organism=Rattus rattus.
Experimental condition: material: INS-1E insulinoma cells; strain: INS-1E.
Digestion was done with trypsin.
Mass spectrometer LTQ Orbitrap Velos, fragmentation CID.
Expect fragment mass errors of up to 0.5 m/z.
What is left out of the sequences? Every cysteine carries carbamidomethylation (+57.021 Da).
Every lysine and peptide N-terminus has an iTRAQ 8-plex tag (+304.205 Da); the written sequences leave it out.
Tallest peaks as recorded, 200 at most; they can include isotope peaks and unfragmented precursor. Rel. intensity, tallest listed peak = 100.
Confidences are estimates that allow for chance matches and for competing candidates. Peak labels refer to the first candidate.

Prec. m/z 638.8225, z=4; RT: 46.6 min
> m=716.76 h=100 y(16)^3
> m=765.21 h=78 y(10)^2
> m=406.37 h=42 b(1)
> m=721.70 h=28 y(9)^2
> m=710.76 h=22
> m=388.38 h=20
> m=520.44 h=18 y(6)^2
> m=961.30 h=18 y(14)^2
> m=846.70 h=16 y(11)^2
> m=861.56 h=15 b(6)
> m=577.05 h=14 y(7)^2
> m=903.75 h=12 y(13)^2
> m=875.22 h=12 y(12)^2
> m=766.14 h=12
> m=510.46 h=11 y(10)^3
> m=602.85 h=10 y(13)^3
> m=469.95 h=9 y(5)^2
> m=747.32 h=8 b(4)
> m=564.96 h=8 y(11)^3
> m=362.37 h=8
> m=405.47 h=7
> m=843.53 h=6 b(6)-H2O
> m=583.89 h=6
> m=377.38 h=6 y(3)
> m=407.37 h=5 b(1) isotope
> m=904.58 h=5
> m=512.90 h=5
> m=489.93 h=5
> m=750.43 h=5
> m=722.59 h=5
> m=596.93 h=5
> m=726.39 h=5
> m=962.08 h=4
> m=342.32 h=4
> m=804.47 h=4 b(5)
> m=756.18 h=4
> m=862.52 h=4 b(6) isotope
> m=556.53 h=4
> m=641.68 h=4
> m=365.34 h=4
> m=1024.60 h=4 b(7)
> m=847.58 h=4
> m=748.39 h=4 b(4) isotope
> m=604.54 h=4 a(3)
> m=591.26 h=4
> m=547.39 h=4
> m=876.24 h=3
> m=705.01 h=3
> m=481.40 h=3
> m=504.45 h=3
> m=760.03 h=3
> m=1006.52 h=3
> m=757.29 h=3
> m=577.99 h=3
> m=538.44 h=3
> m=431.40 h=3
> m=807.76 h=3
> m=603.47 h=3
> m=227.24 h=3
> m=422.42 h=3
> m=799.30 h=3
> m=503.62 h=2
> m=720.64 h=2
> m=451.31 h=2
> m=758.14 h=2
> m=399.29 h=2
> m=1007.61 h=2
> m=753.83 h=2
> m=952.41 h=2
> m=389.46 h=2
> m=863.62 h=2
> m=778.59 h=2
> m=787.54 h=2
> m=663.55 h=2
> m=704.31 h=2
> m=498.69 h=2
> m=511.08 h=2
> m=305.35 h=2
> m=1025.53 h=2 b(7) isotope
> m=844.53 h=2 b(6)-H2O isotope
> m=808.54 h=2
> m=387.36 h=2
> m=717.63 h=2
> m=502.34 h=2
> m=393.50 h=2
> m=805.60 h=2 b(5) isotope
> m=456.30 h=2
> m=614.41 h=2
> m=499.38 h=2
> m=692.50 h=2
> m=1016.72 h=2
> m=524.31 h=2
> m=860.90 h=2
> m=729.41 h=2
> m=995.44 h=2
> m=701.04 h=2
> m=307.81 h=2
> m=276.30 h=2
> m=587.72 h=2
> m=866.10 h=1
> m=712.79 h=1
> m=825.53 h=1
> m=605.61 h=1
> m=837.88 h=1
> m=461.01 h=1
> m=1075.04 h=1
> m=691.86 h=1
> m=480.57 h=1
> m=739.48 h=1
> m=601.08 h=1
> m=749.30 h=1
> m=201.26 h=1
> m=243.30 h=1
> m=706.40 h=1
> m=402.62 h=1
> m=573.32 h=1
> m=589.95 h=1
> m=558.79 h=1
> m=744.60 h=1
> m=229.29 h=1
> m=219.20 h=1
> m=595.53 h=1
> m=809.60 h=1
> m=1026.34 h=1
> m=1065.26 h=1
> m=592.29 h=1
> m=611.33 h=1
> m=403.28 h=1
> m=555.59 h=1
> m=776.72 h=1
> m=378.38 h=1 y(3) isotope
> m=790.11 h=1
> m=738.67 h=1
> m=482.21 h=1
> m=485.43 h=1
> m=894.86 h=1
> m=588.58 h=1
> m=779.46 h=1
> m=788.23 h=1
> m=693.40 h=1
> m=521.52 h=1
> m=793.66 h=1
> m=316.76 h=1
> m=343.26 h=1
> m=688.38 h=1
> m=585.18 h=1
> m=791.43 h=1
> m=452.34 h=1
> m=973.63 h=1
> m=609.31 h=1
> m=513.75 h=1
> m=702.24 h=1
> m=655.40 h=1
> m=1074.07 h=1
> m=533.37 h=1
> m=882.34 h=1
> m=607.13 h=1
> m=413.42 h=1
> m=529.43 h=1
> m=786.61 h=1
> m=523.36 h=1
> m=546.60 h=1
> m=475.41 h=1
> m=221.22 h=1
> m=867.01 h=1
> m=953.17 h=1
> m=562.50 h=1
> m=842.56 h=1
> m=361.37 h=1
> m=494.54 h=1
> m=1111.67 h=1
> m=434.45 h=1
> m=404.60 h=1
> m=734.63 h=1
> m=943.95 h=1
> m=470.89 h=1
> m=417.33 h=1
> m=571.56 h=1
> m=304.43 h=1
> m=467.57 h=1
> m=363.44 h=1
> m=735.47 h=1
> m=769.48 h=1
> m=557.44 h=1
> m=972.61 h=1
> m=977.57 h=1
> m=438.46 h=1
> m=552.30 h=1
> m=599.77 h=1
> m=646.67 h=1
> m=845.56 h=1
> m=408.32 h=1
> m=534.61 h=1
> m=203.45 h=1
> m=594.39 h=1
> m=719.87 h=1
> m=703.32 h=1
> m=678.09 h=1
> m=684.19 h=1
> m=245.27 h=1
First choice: TPEDGGYSCEITEKTTR (high)
Elemental formula: C93[13C]14H174N28[15N]2O39S; Error: -3.0 ppm; Intensity explained: 56%; Bond coverage: 11 of 16; Observed mass: 2551.261 Da; Order not fixed by the main ion series: P2-E3, C9-E10, E13-K14, T15-R17